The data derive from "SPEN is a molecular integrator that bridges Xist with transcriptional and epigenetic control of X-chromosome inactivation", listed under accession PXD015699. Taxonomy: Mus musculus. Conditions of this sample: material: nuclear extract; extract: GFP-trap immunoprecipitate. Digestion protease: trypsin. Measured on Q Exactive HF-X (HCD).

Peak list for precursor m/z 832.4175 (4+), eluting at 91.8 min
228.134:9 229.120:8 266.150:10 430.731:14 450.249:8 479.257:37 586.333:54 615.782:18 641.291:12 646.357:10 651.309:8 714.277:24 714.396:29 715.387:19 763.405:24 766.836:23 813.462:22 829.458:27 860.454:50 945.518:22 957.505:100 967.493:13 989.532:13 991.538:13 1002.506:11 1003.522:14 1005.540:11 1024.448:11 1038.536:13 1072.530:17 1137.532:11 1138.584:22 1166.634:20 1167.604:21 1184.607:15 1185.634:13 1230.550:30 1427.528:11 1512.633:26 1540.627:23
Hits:
#1 GNPGFSGLNLNIPILSSLGSSAPSEGHASDFQR | 60%
Precursor neutral mass: 3325.641 Da
Assignments: y3 (450.249); y11 (1230.550); y11++ (615.782); y12++ (651.309); y15++ (766.836); b12 (1184.607)